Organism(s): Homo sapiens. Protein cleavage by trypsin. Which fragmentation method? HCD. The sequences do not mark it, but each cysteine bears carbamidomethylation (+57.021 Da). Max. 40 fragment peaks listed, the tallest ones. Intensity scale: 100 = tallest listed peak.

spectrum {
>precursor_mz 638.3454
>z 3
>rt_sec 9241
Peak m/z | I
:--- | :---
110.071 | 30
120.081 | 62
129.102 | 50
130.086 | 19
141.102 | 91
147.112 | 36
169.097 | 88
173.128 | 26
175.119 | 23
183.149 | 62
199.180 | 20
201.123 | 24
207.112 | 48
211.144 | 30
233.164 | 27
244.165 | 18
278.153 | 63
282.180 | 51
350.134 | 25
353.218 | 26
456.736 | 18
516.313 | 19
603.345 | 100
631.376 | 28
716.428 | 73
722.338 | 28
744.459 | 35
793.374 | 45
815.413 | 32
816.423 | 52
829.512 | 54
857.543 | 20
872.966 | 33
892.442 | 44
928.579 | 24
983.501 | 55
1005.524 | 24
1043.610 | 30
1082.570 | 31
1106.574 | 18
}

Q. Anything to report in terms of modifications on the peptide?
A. None to report.

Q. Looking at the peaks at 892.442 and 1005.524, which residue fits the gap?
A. The observed gap, 113.082, agrees with the residue mass of leucine or isoleucine (L/I), 113.084.

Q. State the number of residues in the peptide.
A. 18 residues long.

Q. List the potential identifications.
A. APLALFGHTLVASLEDMK
Match confidence: very strong

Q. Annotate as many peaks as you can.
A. 110.071: imm. H | 120.081: imm. F | 129.102: y(1)-18 | 130.086: y(1)-17 | 141.102: a(2) | 147.112: y(1) | 169.097: b(2) | 173.128: int SL-28 | 183.149: int PL-28 | 201.123: int SL | 211.144: int PL | 278.153: y(2) | 282.180: b(3) | 353.218: b(4) | 722.338: y(6) | 793.374: y(7) | 816.423: y(15)^2+ | 872.966: y(16)^2+ | 892.442: y(8) | 1005.524: y(9) | 1106.574: y(10)